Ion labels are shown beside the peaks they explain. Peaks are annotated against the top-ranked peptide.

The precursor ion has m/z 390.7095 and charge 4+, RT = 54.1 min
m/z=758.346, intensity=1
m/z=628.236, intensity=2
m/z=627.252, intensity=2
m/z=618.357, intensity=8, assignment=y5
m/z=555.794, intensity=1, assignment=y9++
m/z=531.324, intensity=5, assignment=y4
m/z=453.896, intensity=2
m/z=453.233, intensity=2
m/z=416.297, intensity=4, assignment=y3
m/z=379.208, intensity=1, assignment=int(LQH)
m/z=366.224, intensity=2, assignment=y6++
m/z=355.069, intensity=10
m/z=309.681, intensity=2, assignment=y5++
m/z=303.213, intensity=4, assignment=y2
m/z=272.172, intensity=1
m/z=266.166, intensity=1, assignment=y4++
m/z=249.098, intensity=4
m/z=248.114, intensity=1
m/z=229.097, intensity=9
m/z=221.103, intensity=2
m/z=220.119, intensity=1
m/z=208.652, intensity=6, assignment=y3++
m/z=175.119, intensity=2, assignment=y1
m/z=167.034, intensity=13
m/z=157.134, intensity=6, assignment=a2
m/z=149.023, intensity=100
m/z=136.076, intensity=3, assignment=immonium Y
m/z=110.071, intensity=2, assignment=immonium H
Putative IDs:
1. ALQHYTDLSDIKR [99%]
PTMs: none
Calculated mass: 1558.8104 Da
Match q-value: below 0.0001
Source protein: Clathrin heavy chain (CHLRE_02g101400v5, A0A2K3E2B8)
Protein positions: 637-649
Protein's organism: Chlamydomonas reinhardtii
Observed mass: 1558.809 Da
Order not shown by the fragments: A1-H4, Y5-D7

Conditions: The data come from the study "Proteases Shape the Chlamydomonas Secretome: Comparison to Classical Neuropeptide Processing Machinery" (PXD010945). Sample origin: Chlamydomonas reinhardtii. Digestion was done with trypsin. The measurements were made on Orbitrap Fusion.